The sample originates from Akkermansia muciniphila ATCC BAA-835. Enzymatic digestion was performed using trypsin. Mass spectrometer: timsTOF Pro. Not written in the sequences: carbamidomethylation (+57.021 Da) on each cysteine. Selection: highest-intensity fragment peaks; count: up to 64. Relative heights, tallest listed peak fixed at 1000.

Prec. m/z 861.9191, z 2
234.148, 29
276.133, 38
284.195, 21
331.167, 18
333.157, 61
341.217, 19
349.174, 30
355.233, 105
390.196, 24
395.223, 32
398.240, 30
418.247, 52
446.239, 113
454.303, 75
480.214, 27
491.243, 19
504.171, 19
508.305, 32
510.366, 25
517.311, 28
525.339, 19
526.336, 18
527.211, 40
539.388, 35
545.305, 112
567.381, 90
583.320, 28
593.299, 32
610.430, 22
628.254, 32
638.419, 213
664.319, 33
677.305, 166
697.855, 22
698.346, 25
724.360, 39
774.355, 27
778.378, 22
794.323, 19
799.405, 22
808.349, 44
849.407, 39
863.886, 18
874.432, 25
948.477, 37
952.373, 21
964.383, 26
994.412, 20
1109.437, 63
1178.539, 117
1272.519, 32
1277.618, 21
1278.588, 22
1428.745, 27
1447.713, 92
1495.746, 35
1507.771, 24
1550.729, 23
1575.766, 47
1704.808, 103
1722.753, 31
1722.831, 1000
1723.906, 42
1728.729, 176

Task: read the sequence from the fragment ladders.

Precursor m/z 861.9191, charge 2+, neutral mass 1721.824 Da.

With water plus a proton (19.018) as the starting point, the y ladder from the C-terminus reads:
y2 234.148: +215.130 = perhaps K + S (order unknown)
y3 349.174: +115.026 = D
y4 480.214: +131.040 = M
y5 593.299: +113.085 = L/I
y7 778.378: +185.079 = perhaps A + N, or G + Q (order unknown)
y8 849.407: +71.029 = A
y9 948.477: +99.070 = V
y11 1178.539: +230.062 = possibly D + D
y12 1277.618: +99.079 = V
y14 1447.713: +170.095 = perhaps A + V, or G + L/I (order unknown)
y15 1575.766: +128.053 = Q
What is left from the last y ion to MH+: 147.06 = F

b ladder, starting at 1.007 for a proton, read from the N-terminus:
b2 276.133: +275.126 = perhaps F + Q, or K + M(+15.99) (order unknown)
b3 333.157: +57.024 = G
b4 446.239: +113.082 = L/I
b5 545.305: +99.066 = V
b? 874.432: +329.127 = a gap that this step does not resolve

Putting the steps together: FQGLV[230.062 Da]VA[185.079 Da]LMD[215.130 Da]. This is not a full sequence. Any L could be I.

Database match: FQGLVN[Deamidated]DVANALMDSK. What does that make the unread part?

230.062 Da is N[Deamidated]D, whose residues add up to 230.054.
185.079 Da is NA, whose residues add up to 185.080.
215.130 Da is SK, whose residues add up to 215.127.
The whole peptide comes to 1721.829 Da, against 1721.824 measured.

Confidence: 95%
Assigned peaks:
* 234.148 = y2
* 276.133 = b2
* 331.167 = y3-H2O
* 333.157 = b3
* 349.174 = y3
* 398.240 = QGLV internal
* 418.247 = a4
* 446.239 = b4
* 480.214 = y4
* 517.311 = a5
* 545.305 = b5
* 593.299 = y5
* 724.360 = y14++
* 778.378 = y7
* 849.407 = y8
* 874.432 = b8
* 948.477 = y9
* 1178.539 = y11
* 1277.618 = y12
* 1447.713 = y14
* 1575.766 = y15
* 1722.831 = precursor